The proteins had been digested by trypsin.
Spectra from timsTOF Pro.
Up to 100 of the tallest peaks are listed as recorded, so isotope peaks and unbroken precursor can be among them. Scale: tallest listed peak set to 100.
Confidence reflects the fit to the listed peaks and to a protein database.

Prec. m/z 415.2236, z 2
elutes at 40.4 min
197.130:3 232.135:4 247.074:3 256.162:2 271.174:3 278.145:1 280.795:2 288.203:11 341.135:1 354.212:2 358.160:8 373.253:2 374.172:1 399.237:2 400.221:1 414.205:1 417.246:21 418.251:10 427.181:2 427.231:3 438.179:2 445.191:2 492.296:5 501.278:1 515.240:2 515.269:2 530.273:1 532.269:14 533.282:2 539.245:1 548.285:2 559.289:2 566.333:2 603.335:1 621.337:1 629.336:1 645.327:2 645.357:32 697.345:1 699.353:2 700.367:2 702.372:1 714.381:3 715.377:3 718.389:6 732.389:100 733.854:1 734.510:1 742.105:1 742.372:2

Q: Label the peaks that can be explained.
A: 271.174 [y2-17], 288.203 [y2], 358.160 [int LDE], 399.237 [y3-18], 400.221 [y3-17], 417.246 [y3], 418.251 [y3 M+1], 445.191 [int SLDE], 532.269 [y4], 645.357 [y5], 714.381 [y6-18], 732.389 [y6]

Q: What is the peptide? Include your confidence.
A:
- PSLDELR | very strong

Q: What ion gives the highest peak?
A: m/z 732.389 = y6; the last 6 residues (SLDELR), charge 1+.

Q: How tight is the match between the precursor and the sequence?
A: Referenced to the computed m/z of 415.2243, the error is -1.8 ppm.

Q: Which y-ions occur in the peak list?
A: y2, y3, y4, y5 and y6.